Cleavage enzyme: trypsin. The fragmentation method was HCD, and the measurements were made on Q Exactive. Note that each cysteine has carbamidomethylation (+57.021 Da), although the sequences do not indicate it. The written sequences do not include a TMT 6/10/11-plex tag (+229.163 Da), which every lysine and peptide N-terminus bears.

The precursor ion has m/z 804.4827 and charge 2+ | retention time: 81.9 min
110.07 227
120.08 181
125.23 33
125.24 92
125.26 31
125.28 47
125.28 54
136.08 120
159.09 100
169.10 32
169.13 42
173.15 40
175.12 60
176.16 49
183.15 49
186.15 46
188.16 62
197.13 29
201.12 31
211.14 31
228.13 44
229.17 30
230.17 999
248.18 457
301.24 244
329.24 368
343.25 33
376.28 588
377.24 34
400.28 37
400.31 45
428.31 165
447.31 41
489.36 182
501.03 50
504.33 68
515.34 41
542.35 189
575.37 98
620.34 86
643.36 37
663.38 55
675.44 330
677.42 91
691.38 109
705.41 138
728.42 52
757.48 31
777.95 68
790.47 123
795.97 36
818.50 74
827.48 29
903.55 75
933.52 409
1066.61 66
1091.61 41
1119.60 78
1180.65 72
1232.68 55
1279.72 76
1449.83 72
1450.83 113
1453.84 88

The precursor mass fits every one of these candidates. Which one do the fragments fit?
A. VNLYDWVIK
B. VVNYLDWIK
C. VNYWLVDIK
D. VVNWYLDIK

Choice B (VVNYLDWIK).

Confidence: near certain
Fragment ions: 136.08 is immonium Y; 159.09 is immonium W; 230.17 is intact tag; 301.24 is a1; 329.24 is b1; 376.28 is y1; 400.31 is a2; 428.31 is b2; 489.36 is y2; 542.35 is b3; 675.44 is y3; 677.42 is a4; 705.41 is b4; 790.47 is y4; 795.97 is prec-17(2+); 818.50 is b5; 903.55 is y5; 933.52 is b6; 1066.61 is y6; 1091.61 is a7; 1119.60 is b7; 1180.65 is y7; 1232.68 is b8; 1279.72 is y8